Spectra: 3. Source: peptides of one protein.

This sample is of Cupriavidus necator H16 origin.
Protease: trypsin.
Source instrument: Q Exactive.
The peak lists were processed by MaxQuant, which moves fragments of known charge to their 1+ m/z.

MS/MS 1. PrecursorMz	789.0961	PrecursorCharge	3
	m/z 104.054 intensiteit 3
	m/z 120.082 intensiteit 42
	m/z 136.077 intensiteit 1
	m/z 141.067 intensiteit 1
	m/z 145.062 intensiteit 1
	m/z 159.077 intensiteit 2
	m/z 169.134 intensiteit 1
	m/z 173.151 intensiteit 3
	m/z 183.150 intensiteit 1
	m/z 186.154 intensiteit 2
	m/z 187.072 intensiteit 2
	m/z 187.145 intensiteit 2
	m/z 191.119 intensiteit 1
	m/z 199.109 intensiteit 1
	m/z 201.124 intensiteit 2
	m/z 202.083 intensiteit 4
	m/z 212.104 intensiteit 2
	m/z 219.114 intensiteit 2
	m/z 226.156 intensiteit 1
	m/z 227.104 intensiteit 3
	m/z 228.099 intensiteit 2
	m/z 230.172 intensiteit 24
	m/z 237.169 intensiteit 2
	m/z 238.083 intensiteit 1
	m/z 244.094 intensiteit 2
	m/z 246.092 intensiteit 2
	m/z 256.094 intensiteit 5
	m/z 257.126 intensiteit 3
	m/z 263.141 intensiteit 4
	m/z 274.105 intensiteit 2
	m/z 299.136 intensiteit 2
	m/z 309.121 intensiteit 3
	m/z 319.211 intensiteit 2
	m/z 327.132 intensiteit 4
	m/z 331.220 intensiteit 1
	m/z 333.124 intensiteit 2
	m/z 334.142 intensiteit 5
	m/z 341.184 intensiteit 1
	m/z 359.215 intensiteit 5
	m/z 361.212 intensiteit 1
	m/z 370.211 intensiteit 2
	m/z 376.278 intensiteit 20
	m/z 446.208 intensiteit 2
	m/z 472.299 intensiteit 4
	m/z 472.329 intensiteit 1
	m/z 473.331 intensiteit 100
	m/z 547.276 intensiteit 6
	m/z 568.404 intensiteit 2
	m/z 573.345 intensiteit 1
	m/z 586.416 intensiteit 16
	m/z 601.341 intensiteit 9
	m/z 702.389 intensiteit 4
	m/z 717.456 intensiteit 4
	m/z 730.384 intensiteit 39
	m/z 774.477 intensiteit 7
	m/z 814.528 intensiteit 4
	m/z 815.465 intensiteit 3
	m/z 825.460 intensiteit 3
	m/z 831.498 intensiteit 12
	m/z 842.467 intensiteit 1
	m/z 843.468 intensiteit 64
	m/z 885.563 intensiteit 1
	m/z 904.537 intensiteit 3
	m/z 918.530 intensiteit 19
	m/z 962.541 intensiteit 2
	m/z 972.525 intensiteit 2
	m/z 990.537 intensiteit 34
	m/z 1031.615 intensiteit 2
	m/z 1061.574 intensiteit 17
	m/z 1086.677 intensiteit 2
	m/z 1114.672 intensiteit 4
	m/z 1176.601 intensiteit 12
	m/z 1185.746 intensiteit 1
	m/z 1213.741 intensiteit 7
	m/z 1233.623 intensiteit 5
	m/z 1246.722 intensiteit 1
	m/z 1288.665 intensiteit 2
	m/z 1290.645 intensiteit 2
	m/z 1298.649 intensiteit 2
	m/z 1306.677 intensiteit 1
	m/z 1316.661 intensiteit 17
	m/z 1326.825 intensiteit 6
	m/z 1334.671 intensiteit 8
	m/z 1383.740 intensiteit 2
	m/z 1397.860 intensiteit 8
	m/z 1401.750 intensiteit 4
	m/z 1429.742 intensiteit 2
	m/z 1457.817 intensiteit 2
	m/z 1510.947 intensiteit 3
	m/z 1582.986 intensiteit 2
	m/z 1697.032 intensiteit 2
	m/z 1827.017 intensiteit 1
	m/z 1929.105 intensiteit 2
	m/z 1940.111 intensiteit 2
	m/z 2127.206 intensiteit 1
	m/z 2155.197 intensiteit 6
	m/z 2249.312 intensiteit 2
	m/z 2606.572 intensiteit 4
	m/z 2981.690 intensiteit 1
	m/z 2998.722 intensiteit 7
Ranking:
1. (tmt)-EIEELFADGTISGGMLPK(tmt) [99%]
Peaks accounted for: 473.331 -> y2, 843.468 -> b5, 120.082 -> F immonium, 730.384 -> b4, 990.537 -> b6, 230.172 -> cleaved tag, 376.278 -> y1, 918.530 -> y7, 1316.661 -> b10-H2O, 1061.574 -> b7, 586.416 -> y3, 831.498 -> y6, 1176.601 -> b8, 601.341 -> b3, 1334.671 -> b10, 774.477 -> y5, 256.094 -> int(DGT-H2O), 1233.623 -> b9, 359.215 -> b1, 334.142 -> int(FAD), 202.083 -> int(SGG), 702.389 -> a4, 472.299 -> b2, 717.456 -> y4, 825.460 -> b5-H2O, 104.054 -> M immonium, 201.124 -> int(IS), 1031.615 -> y8, 219.114 -> int(FA), 187.072 -> int(AD), 333.124 -> int(SGGM), 237.169 -> y2++, 962.541 -> a6, 274.105 -> int(DGT), 159.077 -> int(GT), 1429.742 -> b11-H2O, 972.525 -> b6-H2O, 244.094 -> int(ADG), 568.404 -> y3-H2O, 246.092 -> int(GGM), 573.345 -> a3, 1306.677 -> a10, 145.062 -> int(SG), 331.220 -> a1, 141.067 -> int(GT-H2O), 191.119 -> int(FA-CO)

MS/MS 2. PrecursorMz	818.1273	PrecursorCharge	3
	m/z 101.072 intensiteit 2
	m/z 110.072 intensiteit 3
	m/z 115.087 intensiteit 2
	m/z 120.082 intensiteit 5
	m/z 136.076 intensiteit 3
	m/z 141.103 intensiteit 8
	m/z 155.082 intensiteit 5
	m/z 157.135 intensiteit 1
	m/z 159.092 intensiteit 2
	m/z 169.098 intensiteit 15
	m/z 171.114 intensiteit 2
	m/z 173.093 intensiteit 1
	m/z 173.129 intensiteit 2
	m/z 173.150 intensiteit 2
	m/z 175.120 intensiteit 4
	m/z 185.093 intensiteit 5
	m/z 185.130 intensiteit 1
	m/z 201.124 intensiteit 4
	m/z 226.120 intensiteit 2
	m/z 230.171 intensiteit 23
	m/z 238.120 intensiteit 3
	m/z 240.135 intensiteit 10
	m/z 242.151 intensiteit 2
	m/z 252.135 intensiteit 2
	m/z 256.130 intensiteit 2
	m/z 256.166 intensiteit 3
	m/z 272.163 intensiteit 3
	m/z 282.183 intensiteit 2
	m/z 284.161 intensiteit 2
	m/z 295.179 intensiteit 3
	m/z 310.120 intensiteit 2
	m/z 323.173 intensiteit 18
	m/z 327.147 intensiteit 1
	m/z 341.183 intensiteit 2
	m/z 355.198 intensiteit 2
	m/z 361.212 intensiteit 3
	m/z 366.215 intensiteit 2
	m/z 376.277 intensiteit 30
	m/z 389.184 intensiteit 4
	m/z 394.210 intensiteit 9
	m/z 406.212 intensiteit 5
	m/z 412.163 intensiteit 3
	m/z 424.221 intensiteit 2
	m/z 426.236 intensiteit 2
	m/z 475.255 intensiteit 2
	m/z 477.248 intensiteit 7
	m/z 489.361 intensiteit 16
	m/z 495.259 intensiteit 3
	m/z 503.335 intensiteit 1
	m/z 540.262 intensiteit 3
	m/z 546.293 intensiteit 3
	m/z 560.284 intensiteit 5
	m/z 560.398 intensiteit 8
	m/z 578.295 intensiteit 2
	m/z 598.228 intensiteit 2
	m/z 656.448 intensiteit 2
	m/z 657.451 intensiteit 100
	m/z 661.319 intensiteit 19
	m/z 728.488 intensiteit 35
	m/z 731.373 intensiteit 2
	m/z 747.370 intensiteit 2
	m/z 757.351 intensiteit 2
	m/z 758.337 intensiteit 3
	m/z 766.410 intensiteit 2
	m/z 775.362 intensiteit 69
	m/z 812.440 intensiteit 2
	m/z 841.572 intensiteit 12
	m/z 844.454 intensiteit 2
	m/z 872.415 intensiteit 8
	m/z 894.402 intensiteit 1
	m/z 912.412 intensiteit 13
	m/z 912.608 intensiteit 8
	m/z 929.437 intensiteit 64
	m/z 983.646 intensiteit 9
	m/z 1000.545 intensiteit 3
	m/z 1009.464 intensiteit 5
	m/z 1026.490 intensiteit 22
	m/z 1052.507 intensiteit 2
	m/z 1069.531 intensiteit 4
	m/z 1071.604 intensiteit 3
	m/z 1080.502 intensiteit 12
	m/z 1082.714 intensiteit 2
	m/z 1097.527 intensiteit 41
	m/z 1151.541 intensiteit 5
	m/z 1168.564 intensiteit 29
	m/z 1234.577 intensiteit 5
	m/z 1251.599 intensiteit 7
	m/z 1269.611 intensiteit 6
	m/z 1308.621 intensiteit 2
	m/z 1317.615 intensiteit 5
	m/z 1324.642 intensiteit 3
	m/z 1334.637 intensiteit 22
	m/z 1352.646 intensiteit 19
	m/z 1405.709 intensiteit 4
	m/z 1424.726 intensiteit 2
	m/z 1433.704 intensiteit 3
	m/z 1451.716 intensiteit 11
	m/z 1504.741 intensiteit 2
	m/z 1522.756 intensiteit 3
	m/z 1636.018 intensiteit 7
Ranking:
1. (tmt)-MNADNPGPAATTVAAIAPALK(tmt) [99%]
Peaks accounted for: 657.451 -> y4, 775.362 -> b5, 929.437 -> b7, 1097.527 -> b9, 728.488 -> y5, 376.277 -> y1, 1168.564 -> b10, 230.171 -> cleaved tag, 1026.490 -> b8, 661.319 -> b4, 1352.646 -> b12-H2O, 323.173 -> int(PGPA), 489.361 -> y2, 169.098 -> int(PA), 912.412 -> b7-NH3, 841.572 -> y6, 1080.502 -> b9-NH3, 1451.716 -> b13-H2O, 240.135 -> int(PAA), 983.646 -> y8, 394.210 -> int(PGPAA), 912.608 -> y7, 560.398 -> y3, 141.103 -> int(PA-CO), 872.415 -> b6, 1251.599 -> b11-H2O, 1269.611 -> b11, 155.082 -> int(PG), 1009.464 -> b8-NH3, 1151.541 -> b10-NH3, 1069.531 -> a9, 201.124 -> int(TV), 495.259 -> int(PGPAAT), 1522.756 -> b14-H2O, 256.166 -> int(AAI), 758.337 -> b5-NH3, 546.293 -> b3, 361.212 -> b1, 272.163 -> int(TVA), 475.255 -> b2, 171.114 -> int(VA), 757.351 -> b5-H2O, 341.183 -> int(PAAT), 252.135 -> int(PGP), 282.183 -> int(IAP), 173.129 -> int(TV-CO), 747.370 -> a5, 242.151 -> int(VAA), 1082.714 -> y9, 226.120 -> int(GPA), 157.135 -> int(AI-CO), 185.130 -> int(AI), 173.093 -> int(AT)

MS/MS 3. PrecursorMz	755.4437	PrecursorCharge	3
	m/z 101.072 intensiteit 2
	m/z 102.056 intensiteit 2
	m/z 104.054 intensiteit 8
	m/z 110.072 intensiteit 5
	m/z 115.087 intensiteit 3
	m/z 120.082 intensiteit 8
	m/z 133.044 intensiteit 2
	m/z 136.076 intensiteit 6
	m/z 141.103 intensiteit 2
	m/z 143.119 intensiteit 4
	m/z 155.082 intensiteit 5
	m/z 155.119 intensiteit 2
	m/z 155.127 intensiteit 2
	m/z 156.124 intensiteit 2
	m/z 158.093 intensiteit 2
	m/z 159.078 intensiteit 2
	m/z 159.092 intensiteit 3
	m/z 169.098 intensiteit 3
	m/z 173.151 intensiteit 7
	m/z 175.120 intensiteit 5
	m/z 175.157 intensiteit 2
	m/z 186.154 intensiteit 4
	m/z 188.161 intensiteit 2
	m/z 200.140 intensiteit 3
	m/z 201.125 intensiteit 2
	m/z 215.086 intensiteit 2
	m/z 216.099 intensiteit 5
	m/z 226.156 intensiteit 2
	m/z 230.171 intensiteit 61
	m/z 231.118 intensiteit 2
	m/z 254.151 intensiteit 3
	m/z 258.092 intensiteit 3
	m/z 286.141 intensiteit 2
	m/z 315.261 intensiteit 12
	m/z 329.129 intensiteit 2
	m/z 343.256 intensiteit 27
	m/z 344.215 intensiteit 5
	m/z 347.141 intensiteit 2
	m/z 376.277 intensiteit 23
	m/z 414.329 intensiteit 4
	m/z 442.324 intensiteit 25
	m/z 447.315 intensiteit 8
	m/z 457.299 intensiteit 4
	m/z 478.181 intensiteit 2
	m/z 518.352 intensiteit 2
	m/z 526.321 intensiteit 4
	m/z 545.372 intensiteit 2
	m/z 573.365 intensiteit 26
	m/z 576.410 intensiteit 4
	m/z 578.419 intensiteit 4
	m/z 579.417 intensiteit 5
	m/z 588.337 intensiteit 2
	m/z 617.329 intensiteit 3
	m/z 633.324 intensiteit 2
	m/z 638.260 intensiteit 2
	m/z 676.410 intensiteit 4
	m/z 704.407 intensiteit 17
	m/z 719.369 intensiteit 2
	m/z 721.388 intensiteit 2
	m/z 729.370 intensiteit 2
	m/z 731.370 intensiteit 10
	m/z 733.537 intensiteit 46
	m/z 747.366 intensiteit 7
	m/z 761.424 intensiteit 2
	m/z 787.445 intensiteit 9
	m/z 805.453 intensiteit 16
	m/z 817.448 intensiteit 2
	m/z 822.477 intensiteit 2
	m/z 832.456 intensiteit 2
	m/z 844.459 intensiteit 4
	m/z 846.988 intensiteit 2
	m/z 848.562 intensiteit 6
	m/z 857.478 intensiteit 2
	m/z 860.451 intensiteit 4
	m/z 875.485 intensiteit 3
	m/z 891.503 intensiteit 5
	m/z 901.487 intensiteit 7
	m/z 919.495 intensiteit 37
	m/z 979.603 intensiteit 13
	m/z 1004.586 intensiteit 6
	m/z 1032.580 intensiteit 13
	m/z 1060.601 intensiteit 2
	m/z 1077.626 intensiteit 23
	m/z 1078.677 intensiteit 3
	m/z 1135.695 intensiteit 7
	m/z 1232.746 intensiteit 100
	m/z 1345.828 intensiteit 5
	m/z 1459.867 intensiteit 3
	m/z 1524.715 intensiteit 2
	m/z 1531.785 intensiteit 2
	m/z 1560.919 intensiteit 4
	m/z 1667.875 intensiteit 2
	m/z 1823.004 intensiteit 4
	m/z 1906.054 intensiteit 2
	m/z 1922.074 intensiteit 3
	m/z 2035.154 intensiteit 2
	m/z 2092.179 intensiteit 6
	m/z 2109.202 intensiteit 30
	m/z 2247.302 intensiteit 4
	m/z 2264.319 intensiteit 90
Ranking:
1. (tmt)-LVMMTNIPGVMDK(tmt)K(tmt) [99%]
Peaks accounted for: 1232.746 -> y7, 2264.319 -> precursor, 230.171 -> cleaved tag, 733.537 -> y2, 919.495 -> b6, 343.256 -> b1, 573.365 -> b3, 442.324 -> b2, 376.277 -> y1, 704.407 -> b4, 805.453 -> b5, 1032.580 -> b7, 979.603 -> y4, 315.261 -> a1, 787.445 -> b5-H2O, 104.054 -> M immonium, 1135.695 -> y6, 901.487 -> b6-H2O, 848.562 -> y3, 1004.586 -> a7, 155.082 -> int(PG), 216.099 -> int(TN), 1345.828 -> y8, 891.503 -> a6, 414.329 -> a2, 1823.004 -> y12, 1560.919 -> y10, 676.410 -> a4, 1922.074 -> y13, 1459.867 -> y9, 254.151 -> int(PGV), 1078.677 -> y5, 1531.785 -> b12, 347.141 -> int(MTN), 857.478 -> int(PGVMDK(tmt)), 545.372 -> a3, 329.129 -> int(MTN-H2O), 231.118 -> int(VM), 478.181 -> int(MMTN)

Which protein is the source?
Acetylglutamate kinase (argB, Q0KF61).

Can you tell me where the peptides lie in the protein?
MNADNPGPAATTVAAIAPALK (1-21), LVMMTNIPGVMDKK (221-234), EIEELFADGTISGGMLPK (245-262).

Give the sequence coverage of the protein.
The protein has 305 residues and they cover 53 of them (17%).